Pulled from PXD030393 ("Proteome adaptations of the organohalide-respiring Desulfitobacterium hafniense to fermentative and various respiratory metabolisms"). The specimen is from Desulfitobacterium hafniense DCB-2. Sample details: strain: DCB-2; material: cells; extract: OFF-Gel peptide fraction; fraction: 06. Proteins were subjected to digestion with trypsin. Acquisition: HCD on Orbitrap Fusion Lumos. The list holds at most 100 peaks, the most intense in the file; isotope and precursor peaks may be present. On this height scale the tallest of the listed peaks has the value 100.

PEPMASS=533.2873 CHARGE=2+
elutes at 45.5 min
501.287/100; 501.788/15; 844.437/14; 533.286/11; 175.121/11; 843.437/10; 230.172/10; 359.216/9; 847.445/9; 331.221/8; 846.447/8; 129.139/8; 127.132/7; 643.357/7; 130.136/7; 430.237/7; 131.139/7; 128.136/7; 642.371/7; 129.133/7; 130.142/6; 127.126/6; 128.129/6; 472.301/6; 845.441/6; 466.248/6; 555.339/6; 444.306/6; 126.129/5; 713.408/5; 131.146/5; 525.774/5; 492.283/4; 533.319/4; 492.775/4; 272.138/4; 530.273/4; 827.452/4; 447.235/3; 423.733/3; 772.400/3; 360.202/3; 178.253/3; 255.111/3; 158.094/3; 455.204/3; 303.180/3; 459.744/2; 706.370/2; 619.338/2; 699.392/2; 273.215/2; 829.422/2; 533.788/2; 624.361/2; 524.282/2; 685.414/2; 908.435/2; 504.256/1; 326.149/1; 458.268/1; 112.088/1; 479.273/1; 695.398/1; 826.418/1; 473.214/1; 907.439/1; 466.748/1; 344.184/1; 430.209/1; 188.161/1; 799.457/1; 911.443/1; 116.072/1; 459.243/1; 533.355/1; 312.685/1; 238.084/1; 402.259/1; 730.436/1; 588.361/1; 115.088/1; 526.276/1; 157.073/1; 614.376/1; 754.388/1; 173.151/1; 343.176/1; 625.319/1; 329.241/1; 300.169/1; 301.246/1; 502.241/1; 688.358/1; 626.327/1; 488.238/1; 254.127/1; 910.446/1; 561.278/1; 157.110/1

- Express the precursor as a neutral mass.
  Take the m/z, subtract 1.00728, multiply what remains by 2, and you get 1064.560 Da.

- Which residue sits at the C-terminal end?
  R = arginine.

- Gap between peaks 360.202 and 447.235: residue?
  Delta = 87.033; match: serine (S) (residue mass 87.032).

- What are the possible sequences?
  1. (+229.16)-ELM(+15.99)SANR [0.99]

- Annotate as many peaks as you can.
  112.09 imm(R-NH3), 126.13 tag reporter, 127.13 tag reporter, 127.13 tag reporter, 128.13 tag reporter, 128.14 tag reporter, 129.13 tag reporter, 129.14 tag reporter, 130.14 tag reporter, 130.14 tag reporter, 131.14 tag reporter, 131.15 tag reporter, 157.11 y1-H2O+, 158.09 y1-NH3+, 175.12 y1+, 230.17 intact tag, 272.14 y2-NH3+, 331.22 a1+, 343.18 y3-NH3+, 359.22 b1+, 360.20 y3+, 430.21 y4-NH3+, 444.31 a2+, 447.24 y4+, 472.30 b2+, 501.29 prec-CH4SO++, 501.79 prec-CH4SO++ isotope, 524.28 prec-H2O++, 530.27 y5-CH4SO+, 533.29 prec++, 533.79 prec++ isotope, 555.34 b3-CH4SO+, 619.34 b3+, 642.37 b4-CH4SO+, 643.36 y6-CH4SO+, 688.36 b4-H2O+, 706.37 b4+, 713.41 b5-CH4SO+, 827.45 b6-CH4SO+

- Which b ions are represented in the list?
  b1, b2, b3 and b4.